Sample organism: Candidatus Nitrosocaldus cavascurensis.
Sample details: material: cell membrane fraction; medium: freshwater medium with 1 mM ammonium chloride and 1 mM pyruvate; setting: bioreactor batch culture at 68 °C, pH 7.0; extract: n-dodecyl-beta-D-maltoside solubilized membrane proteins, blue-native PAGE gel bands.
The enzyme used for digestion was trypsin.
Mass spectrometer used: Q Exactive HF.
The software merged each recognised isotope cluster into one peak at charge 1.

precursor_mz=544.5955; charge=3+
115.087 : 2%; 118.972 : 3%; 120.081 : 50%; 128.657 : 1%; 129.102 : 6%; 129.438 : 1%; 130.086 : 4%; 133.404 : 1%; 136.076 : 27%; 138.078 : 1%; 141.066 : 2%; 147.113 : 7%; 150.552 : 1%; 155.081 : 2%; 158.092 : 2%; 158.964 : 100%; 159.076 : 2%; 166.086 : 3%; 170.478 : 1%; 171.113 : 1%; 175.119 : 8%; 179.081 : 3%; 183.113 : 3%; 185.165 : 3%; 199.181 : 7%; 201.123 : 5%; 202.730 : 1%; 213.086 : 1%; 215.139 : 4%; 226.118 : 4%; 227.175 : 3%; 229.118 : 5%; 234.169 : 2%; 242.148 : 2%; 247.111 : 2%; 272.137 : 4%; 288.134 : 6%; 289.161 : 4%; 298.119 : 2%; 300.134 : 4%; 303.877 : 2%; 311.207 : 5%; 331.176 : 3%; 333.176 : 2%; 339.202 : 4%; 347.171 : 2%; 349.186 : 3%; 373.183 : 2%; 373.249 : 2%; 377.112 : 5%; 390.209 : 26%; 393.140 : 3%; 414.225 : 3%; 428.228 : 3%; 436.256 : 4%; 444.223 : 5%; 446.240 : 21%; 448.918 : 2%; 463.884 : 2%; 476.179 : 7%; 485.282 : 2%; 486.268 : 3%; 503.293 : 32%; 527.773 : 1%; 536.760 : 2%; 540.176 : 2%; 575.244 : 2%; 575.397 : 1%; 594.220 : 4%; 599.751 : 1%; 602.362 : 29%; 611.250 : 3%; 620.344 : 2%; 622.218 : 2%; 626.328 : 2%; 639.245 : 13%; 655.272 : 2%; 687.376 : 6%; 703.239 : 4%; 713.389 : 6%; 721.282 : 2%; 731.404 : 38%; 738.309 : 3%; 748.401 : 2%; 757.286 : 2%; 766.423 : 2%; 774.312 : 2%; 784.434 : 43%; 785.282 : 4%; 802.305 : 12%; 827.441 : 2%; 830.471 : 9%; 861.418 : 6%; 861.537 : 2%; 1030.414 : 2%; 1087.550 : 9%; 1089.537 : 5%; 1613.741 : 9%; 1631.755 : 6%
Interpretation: VM[Oxidation]NDYYVEVLTNR
Confidence: high
Mods: oxidation on M2
Chemical formula: C71H110N18O24S
Bond coverage: 10 of 12
Neutral mass: 1630.765 Da
Marked peaks: 136.076 immonium Y, 158.092 y1-NH3, 175.119 y1, 183.113 b2-CH4SO, 247.111 b2, 272.137 y2-NH3, 289.161 y2, 373.183 y3-NH3, 377.112 int M[Oxidation]ND, 390.209 y3, 393.140 int NDY, 476.179 b4, 485.282 y4-H2O, 486.268 y4-NH3, 503.293 y4, 540.176 int M[Oxidation]NDY, 575.244 b5-CH4SO, 602.362 y5, 611.250 a5, 622.218 b5-NH3, 639.245 b5, 713.389 y6-H2O, 731.404 y6, 738.309 b6-CH4SO, 774.312 a6, 785.282 b6-NH3, 802.305 b6, 830.471 y7, 1030.414 b8